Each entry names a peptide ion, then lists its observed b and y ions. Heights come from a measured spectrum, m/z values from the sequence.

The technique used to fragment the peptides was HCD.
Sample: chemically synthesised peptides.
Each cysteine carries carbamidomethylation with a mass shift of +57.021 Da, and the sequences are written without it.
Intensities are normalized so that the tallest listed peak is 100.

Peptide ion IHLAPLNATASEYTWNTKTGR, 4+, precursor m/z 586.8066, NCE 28
[175.119,2] = y1
[232.140,3] = y2
[251.150,21] = b2
[266.666,8] = b5++
[323.208,3] = b6++
[333.188,7] = y3
[338.690,2] = y6++
[364.234,13] = b3
[380.229,31] = b7++
[415.748,24] = b8++
[431.730,7] = y7++
[435.271,31] = b4
[448.218,6] = y11+++
[461.283,6] = y4
[466.272,8] = b9++
[471.897,1] = y12+++
[482.254,12] = y8++
[501.790,2] = b10++
[505.579,3] = y13+++
[532.324,12] = b5
[545.306,2] = b11++
[562.331,5] = y5
[563.786,37] = y9++
[628.307,26] = y10++
[645.408,27] = b6
[671.823,100] = y11++
[676.374,10] = y6
[707.341,84] = y12++
[757.865,47] = y13++
[759.451,27] = b7
[793.384,18] = y14++
[830.488,16] = b8
[850.405,5] = y15++
[862.453,10] = y7
[931.536,3] = b9
[963.501,9] = y8
[1002.573,2] = b10
[1126.564,4] = y9
[1342.639,2] = y11

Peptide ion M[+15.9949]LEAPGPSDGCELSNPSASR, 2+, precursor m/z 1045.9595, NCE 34
[175.119,8] = y1
[261.127,65] = b2
[262.151,7] = y2
[333.188,6] = y3
[390.169,70] = b3
[420.220,5] = y4
[461.206,13] = b4
[517.273,65] = y5
[631.316,18] = y6
[718.348,32] = y7
[738.823,25] = y14++
[767.334,12] = y15++
[815.860,100] = y16++
[831.432,22] = y8
[851.378,12] = y17++
[960.474,14] = y9
[1120.505,10] = y10
[1177.527,73] = y11
[1292.554,16] = y12
[1379.586,11] = y13
[1476.638,20] = y14
[1533.660,22] = y15
[1630.713,86] = y16
[1701.750,10] = y17
[1830.792,3] = y18

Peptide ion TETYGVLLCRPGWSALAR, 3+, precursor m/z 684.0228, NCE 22
[231.098,56] = b2
[332.145,23] = b3
[495.209,3] = b4
[507.286,6] = y9++
[552.230,4] = b5
[587.301,21] = y10++
[597.303,3] = b10++
[643.843,32] = y11++
[651.298,8] = b6
[700.385,75] = y12++
[749.919,19] = y13++
[764.383,4] = b7
[778.430,70] = y14++
[857.463,5] = y8
[859.962,45] = y15++
[877.467,3] = b8
[910.485,100] = y16++